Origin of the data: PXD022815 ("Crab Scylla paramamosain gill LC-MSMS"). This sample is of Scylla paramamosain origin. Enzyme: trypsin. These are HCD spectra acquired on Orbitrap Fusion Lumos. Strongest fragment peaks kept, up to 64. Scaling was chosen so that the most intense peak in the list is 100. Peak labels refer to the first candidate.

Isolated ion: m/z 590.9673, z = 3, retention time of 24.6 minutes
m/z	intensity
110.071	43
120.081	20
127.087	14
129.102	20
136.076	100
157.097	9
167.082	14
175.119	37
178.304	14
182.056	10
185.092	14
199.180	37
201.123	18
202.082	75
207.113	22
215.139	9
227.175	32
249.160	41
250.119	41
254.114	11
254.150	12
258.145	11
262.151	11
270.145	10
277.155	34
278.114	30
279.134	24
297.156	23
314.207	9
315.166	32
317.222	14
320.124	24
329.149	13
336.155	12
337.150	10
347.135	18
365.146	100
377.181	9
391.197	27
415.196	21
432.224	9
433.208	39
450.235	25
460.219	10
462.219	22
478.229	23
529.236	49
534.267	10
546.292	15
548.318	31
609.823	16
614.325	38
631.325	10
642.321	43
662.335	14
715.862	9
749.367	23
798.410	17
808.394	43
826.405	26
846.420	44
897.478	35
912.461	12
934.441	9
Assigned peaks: y1-H2O at 129.102, y2-H2O at 258.145, b3 at 415.196, y4 at 462.219, b4 at 529.236, a5 at 614.325, b5 at 642.321, y6 at 662.335, y7 at 749.367, a7 at 798.410, b7-H2O at 808.394, b7 at 826.405, y8 at 846.420
Shortlist:
#1 REENLPSVPSSIGEEK, probability 99%
Modifications: none; Elemental formula: C74H123N21O29; Theoretical neutral mass: 1769.8796 Da; Error: +0.3 ppm; Intensity explained: 23%; Bond coverage: 8 of 15; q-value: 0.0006; Protein: hydroxyacylglutathione hydrolase (O3P69_005610, A0AAW0UA64); Organism: Scylla paramamosain; Residues the ladder does not order: R1-E3, P6-S7, S11-I12, G13-K16